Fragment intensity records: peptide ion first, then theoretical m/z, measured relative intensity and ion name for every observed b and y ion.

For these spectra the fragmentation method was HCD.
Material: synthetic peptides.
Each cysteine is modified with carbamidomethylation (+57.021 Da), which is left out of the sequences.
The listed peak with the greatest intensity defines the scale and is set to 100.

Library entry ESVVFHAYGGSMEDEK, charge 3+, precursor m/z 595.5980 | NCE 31
[
852.340[100%] = y8;
217.082[85%] = b2;
147.113[55%] = y1;
1086.441[50%] = y10;
1015.404[49%] = y9;
735.322[41%] = y13++;
612.253[39%] = y11++;
276.155[34%] = y2;
651.265[27%] = y5;
784.856[24%] = y14++;
685.788[23%] = y12++;
520.225[22%] = y4;
795.319[20%] = y7;
738.297[18%] = y6;
828.372[11%] = y15++;
633.285[6%] = b12++;
990.468[5%] = b9;
369.652[4%] = y6++;
495.738[4%] = b9++;
426.674[3%] = y8++;
1265.562[2%] = b12;
770.383[2%] = b7;
524.248[1%] = b10++
]

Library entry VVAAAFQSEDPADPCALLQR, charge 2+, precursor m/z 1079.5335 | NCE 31
[
857.466[100%] = y7;
1140.583[62%] = y10;
412.255[26%] = b5;
341.218[24%] = b4;
1471.685[24%] = y13;
1255.610[22%] = y11;
270.181[21%] = b3;
416.262[18%] = y3;
175.119[17%] = y1;
303.178[16%] = y2;
199.144[15%] = b2;
1384.653[13%] = y12;
972.493[13%] = y8;
559.324[12%] = b6;
687.382[9%] = b7;
529.346[9%] = y4;
600.383[8%] = y5;
1599.743[7%] = y14;
774.414[6%] = b8;
1018.484[5%] = b10;
1746.812[5%] = y15;
1043.530[4%] = y9;
760.413[4%] = y6;
903.457[3%] = b9;
1817.849[2%] = y16;
1888.886[2%] = y17;
570.795[1%] = y10++;
800.375[1%] = y14++;
1301.601[1%] = b13;
873.909[1%] = y15++;
736.346[1%] = y13++;
628.309[1%] = y11++;
1398.654[1%] = b14;
980.465[1%] = y18++
]

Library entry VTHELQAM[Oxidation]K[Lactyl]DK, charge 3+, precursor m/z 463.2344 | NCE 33
[
462.256[100%] = y3;
467.225[75%] = b4;
680.328[69%] = y5;
609.291[60%] = y4;
580.309[43%] = b5;
262.140[37%] = y2;
338.182[30%] = b3;
147.113[15%] = y1;
708.367[15%] = b6;
779.405[10%] = b7;
340.668[8%] = y5++;
1050.514[8%] = y8;
594.290[7%] = y9++;
201.123[6%] = b2;
354.687[6%] = b6++;
921.471[6%] = y7;
644.814[5%] = y10++;
808.387[5%] = y6;
305.149[5%] = y4++;
290.658[4%] = b5++;
234.116[3%] = b4++;
926.440[3%] = b8;
231.632[1%] = y3++;
390.206[1%] = b7++
]

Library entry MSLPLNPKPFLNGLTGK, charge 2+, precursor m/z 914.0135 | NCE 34
[
946.536[100%] = y9;
589.330[11%] = y6;
305.182[10%] = y3;
702.414[7%] = y7;
475.287[7%] = y5;
204.134[6%] = y2;
849.483[4%] = y8;
542.301[3%] = b5;
147.113[3%] = y1;
473.771[2%] = y9++;
418.266[1%] = y4;
643.367[1%] = y12++
]

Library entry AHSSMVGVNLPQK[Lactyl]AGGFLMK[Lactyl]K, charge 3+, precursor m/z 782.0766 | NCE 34
[
883.409[100%] = b9;
852.465[94%] = y7;
1348.729[85%] = y11;
923.502[85%] = y8;
347.229[78%] = y2;
996.493[76%] = b10;
674.868[74%] = y11++;
670.298[64%] = b7;
769.366[61%] = b8;
1123.618[54%] = y9;
1251.677[54%] = y10;
613.276[52%] = b6;
478.269[44%] = y3;
209.103[41%] = b2;
514.208[26%] = b5;
147.113[22%] = y1;
795.443[22%] = y6;
591.353[21%] = y4;
296.135[14%] = b3;
1221.604[13%] = b12;
738.422[11%] = y5;
731.410[11%] = y12++;
498.750[9%] = b10++;
385.187[8%] = b8++;
383.167[7%] = b4;
711.364[6%] = b13++;
562.313[6%] = y9++;
335.652[5%] = b7++
]

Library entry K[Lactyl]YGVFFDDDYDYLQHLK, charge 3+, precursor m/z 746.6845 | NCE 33
[
421.208[100%] = b3;
916.489[99%] = y7;
397.256[87%] = y3;
801.462[72%] = y6;
638.398[66%] = y5;
1424.633[61%] = y11;
364.187[60%] = b2;
525.314[53%] = y4;
147.113[49%] = y1;
1079.552[47%] = y8;
520.277[44%] = b4;
667.345[39%] = b5;
1309.606[33%] = y10;
260.197[32%] = y2;
1571.701[30%] = y12;
1194.579[26%] = y9;
859.888[16%] = y13++;
1159.494[13%] = b9;
401.235[12%] = y6++;
540.280[12%] = y8++;
786.354[11%] = y12++;
1718.770[10%] = y13;
712.820[9%] = y11++;
814.413[9%] = b6;
458.748[8%] = y7++;
937.933[7%] = y15++;
1437.584[6%] = b11;
597.793[4%] = y9++;
929.440[4%] = b7
]

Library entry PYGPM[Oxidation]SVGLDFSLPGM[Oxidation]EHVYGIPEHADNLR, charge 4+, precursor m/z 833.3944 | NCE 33
[
951.464[100%] = y8;
975.960[96%] = y17++;
476.236[49%] = y8++;
1033.466[43%] = b10;
1284.633[40%] = y11;
650.976[29%] = y17+++;
363.188[28%] = y6++;
1121.570[26%] = y10;
588.310[24%] = y5;
725.369[24%] = y6;
402.246[22%] = y3;
748.333[19%] = b7;
562.233[18%] = b5;
1383.702[16%] = y12;
918.439[15%] = b9;
805.355[14%] = b8;
175.119[14%] = y1;
517.273[13%] = y4;
1076.018[13%] = y19++;
1267.566[9%] = b12;
854.411[8%] = y7;
1032.502[7%] = y18++;
318.145[7%] = b3;
649.265[7%] = b6;
927.434[7%] = y16++;
760.884[6%] = y13++;
1064.548[5%] = y9;
642.820[5%] = y11++;
1149.552[5%] = y20++;
1520.760[4%] = y13;
1380.650[4%] = b13;
1292.118[4%] = y23++;
261.123[4%] = b2;
1207.066[4%] = y21++;
1180.534[3%] = b11;
974.434[3%] = b18++;
898.923[3%] = y15++;
288.203[3%] = y2;
1649.803[3%] = y14;
1023.969[3%] = b19++;
618.625[3%] = y16+++;
688.670[3%] = y18+++;
427.709[3%] = y7++;
1190.553[2%] = b22++;
692.354[2%] = y12++
]

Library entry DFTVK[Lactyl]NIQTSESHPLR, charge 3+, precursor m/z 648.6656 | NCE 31
[
385.256[100%] = y3;
741.389[90%] = y12++;
926.469[81%] = y8;
263.103[76%] = b2;
1054.528[60%] = y9;
364.150[53%] = b3;
175.119[38%] = y1;
825.421[37%] = y7;
641.331[33%] = y11++;
1281.655[28%] = y11;
609.347[25%] = y5;
522.315[23%] = y4;
841.447[19%] = y14++;
584.309[18%] = y10++;
527.767[18%] = y9++;
790.923[15%] = y13++;
738.389[15%] = y6;
1167.612[11%] = y10;
463.738[11%] = y8++;
663.335[9%] = b5;
305.177[7%] = y5++;
288.203[7%] = y2;
413.214[7%] = y7++;
463.219[6%] = b4;
369.698[4%] = y6++;
1481.771[3%] = y12;
261.661[2%] = y4++;
890.462[2%] = b7;
668.325[1%] = b11++;
1018.520[1%] = b8;
445.735[1%] = b7++;
777.378[1%] = b6;
509.764[1%] = b8++;
780.370[1%] = b13++
]

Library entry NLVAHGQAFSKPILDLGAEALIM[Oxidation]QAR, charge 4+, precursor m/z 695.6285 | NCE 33
[
634.334[100%] = y5;
521.250[92%] = y4;
747.418[69%] = y6;
175.119[61%] = y1;
818.455[47%] = y7;
228.134[47%] = b2;
796.433[45%] = b15++;
246.156[43%] = y2;
938.484[34%] = b9;
881.486[32%] = b17++;
917.005[32%] = b18++;
791.416[28%] = b8;
374.213[27%] = y6++;
374.215[27%] = y3;
327.203[26%] = b3;
981.526[22%] = b19++;
947.498[21%] = y8;
1025.516[19%] = b10;
1017.044[18%] = b20++;
720.379[18%] = b7;
317.671[15%] = y5++;
1153.611[15%] = b11;
592.320[13%] = b6;
687.378[12%] = y19+++;
738.920[10%] = b14++;
1018.535[10%] = y9;
261.129[8%] = y4++;
535.299[8%] = b5;
678.365[8%] = b20+++
]